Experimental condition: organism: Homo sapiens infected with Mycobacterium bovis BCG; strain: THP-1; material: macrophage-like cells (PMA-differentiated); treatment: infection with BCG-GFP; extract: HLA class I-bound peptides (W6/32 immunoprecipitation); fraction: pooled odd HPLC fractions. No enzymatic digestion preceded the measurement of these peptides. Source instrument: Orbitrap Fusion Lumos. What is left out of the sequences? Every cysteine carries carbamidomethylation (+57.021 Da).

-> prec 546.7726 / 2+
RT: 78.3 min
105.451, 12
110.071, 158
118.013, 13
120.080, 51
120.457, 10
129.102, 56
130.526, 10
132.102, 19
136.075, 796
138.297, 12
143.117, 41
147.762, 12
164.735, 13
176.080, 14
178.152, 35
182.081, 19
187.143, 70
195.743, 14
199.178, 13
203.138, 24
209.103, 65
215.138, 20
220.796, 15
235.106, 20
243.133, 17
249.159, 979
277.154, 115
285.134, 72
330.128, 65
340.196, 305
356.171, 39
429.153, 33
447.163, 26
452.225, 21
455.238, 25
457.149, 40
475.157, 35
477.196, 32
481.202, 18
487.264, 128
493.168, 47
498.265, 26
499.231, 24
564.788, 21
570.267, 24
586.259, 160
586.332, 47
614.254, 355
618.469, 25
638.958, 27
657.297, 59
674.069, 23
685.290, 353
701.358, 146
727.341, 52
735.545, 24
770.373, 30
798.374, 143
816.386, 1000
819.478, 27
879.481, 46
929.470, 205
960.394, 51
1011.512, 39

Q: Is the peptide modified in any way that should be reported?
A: No.

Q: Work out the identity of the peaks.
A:
132.10 y(1)
203.14 y(2)
340.20 y(3)
487.26 y(4)
586.33 y(5)
701.36 y(6)
816.39 y(7)
929.47 y(8)
277.15 b(2)
798.37 y(7)-H2O
249.16 a(2)
209.10 int. HA
285.13 int. FH
330.13 int. DDV
356.17 int. FHA
455.24 int. VFHA
477.20 int. DDVF
499.23 int. DVFH
110.07 imm. H
120.08 imm. F
136.08 imm. Y

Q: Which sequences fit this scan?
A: YIDDVFHAL [0.99]

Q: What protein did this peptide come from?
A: GTP-binding protein Rit1 (RIT1, Q92963, Homo sapiens), residues 170 to 178.

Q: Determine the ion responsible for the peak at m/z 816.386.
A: Identity of m/z 816.386: y(7) - the last 7 residues (DDVFHAL), charge 1+.